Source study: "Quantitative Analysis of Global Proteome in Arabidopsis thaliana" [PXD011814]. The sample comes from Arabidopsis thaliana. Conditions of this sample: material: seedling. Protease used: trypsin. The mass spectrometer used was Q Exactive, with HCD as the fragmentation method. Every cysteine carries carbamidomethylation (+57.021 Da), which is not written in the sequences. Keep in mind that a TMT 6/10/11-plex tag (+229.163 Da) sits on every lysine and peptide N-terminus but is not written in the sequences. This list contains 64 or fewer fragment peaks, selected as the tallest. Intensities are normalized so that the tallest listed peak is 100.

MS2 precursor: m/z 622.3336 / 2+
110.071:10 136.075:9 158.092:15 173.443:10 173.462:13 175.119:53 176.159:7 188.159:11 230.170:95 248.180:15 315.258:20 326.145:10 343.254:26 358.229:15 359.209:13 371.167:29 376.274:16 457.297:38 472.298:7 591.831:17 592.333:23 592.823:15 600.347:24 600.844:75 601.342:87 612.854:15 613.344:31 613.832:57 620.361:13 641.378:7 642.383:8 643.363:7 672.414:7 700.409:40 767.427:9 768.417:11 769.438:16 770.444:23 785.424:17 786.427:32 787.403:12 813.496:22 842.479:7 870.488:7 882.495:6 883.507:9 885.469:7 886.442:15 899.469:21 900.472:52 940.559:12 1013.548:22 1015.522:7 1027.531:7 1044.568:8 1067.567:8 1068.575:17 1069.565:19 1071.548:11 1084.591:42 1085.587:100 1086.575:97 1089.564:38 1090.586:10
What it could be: {"QVYFTNSR": "near certain, 98%"}
Formula: C53[13C]4H87N14[15N]O16
Theoretical neutral mass: 1242.6560 Da
Mass error: -2.7 ppm
Matched intensity: 17%
Bonds covered: 5 of 7
Order not shown by the fragments: T5-S7
Annotation: cleaved tag 230.170, y1 175.119, b2 457.297, y7 886.442, b1 358.229, y1-NH3 158.092, b3 620.361, b4 767.427, imm Y 136.075